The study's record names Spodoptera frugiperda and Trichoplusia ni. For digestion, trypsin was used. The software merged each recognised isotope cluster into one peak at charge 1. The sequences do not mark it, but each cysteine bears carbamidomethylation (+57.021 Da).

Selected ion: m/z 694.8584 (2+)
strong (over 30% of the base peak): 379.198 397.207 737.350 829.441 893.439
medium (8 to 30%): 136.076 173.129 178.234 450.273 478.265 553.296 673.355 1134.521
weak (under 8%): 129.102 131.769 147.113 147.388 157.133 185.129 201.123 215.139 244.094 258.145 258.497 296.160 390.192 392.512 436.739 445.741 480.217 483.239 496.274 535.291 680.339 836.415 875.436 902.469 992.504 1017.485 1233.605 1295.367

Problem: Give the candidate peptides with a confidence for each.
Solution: [Gln->pyro-Glu]-QALTVGVGTVM[Oxidation]DAK
Confidence: very strong

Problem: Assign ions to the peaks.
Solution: 147.11: y1; 480.22: y4; 737.35: y7; 836.42: y8; 893.44: y9; 992.50: y10; 296.16: b3; 397.21: b4; 496.27: b5; 553.30: b6; 129.10: y1-H2O; 201.12: y2-NH3; 829.44: y9-CH4SO; 875.44: y9-H2O; 379.20: b4-H2O; 478.27: b5-H2O; 535.29: b6-H2O; 157.13: int(AL-CO); 185.13: int(AL); 215.14: int(LT); 258.15: int(TVG)

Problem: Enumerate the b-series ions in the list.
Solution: b3, b4, b5 and b6.

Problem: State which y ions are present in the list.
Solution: y1, y4, y7, y8, y9 and y10.

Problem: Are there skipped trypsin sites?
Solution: Zero missed sites.